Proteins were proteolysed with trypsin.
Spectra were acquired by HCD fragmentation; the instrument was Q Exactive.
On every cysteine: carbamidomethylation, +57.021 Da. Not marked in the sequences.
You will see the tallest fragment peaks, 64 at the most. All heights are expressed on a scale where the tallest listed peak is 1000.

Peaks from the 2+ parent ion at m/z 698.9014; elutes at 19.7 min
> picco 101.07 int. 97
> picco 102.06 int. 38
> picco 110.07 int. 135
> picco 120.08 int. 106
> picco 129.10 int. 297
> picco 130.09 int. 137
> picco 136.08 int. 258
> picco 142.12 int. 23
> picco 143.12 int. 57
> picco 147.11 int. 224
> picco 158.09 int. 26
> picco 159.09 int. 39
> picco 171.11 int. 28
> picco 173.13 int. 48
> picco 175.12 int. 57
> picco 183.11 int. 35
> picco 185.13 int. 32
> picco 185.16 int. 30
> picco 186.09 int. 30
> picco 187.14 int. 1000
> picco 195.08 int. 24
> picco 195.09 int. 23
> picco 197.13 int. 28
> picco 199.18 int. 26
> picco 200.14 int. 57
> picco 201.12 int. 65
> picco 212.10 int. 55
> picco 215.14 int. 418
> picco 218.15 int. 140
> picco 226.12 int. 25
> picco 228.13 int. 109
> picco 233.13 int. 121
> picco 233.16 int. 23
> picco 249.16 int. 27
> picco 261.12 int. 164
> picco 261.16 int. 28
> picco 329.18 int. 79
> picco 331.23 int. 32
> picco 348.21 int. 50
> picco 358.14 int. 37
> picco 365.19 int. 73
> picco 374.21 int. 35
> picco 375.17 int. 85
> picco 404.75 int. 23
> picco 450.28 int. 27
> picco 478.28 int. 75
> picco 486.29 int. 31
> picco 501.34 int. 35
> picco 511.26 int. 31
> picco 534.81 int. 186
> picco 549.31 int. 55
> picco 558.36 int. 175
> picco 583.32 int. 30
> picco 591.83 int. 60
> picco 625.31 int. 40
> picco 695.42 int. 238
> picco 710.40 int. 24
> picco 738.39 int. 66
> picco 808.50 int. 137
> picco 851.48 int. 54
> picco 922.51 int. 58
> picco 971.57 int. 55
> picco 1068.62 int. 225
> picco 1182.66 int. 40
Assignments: 110.07: imm(H), 129.10: y1-H2O, 130.09: y1-NH3, 136.08: imm(Y), 143.12: GL-CO internal, 147.11: y1, 171.11: GL internal, 185.13: LA internal, 187.14: a2, 195.09: HG internal, 197.13: b2-H2O, 200.14: y2-H2O, 201.12: y2-NH3, 212.10: NP internal, 215.14: b2, 218.15: y2, 228.13: LN internal, 233.13: PY-CO internal, 261.12: PY internal, 329.18: b3, 331.23: y3, 348.21: y7²⁺, 365.19: IHGG internal, 374.21: PYI internal, 375.17: NPY internal, 404.75: y8²⁺, 486.29: y9²⁺, 501.34: y5, 511.26: PYIH internal, 534.81: y10²⁺, 558.36: y6, 583.32: y11-NH3²⁺, 591.83: y11²⁺, 625.31: PYIHGG internal, 695.42: y7, 808.50: y8, 971.57: y9, 1068.62: y10, 1182.66: y11
What it could be:
1. TLNPYIHGGLLAK | 0.99
PTMs: none | Molecular formula: C65H105N17O17 | Intensity explained: 82% | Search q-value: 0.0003